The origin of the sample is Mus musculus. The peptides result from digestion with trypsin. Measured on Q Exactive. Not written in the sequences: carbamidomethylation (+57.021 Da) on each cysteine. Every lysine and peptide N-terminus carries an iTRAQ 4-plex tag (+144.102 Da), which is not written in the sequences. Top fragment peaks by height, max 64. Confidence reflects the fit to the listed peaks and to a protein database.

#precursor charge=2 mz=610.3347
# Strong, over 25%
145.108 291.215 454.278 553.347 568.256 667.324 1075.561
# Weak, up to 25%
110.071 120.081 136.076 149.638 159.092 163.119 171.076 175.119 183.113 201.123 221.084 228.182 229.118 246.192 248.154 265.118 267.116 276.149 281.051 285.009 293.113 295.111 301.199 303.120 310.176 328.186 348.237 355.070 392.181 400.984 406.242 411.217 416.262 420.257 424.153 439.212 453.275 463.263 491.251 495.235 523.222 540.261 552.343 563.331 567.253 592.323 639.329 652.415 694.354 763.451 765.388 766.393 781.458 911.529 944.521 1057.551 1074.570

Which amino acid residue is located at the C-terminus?
It is lysine (K).

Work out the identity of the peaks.
  136.08 imm Y
  145.11 whole tag
  201.12 internal EV-CO
  229.12 internal EV
  248.15 a1
  265.12 internal YE-CO
  276.15 b1
  291.22 y1
  293.11 internal YE
  310.18 internal EVV-H2O
  328.19 internal EVV
  392.18 internal YEV
  411.22 a2
  439.21 b2
  454.28 y2
  491.25 internal YEVV
  540.26 a3
  553.35 y3
  568.26 b3
  639.33 a4
  652.42 y4
  667.32 b4
  763.45 y5-H2O
  766.39 b5
  781.46 y5
  944.52 y6

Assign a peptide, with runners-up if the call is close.
MYEVVYK
How sure: 0.99